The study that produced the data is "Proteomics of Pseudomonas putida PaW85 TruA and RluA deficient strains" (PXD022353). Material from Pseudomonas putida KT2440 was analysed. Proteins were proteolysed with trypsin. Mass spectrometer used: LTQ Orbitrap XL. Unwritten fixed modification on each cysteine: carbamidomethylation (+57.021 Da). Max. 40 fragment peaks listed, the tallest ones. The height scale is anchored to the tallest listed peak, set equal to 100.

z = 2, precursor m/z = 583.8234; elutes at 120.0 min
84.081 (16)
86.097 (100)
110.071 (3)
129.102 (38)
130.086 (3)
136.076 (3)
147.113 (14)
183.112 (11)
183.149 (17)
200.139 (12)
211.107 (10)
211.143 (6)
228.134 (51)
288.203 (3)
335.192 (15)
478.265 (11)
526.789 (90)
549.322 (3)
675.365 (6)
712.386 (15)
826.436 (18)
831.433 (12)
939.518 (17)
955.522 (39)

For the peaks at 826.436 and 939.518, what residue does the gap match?
Gap of 113.082 observed, consistent with residue mass 113.084 for leucine or isoleucine (L/I).

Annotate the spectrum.
y1 +K 147.113, y3 +TS 335.192, y5 +TI 549.322, y6 +Y 712.386, y7 +N 826.436, y8 +L 939.518, b2 +LN 228.134, y1-H2O 129.102, y1-NH3 130.086, b2-NH3 211.107, a2 200.139, immonium K-NH3 84.081, immonium L/I 86.097, immonium Y 136.076

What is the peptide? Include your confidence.
1) LNLNYTITSK [very high, 99%]

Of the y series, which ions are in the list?
y1, y3, y5, y6, y7 and y8.

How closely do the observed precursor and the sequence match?
Error -1.7 ppm vs. calculated m/z 583.8244.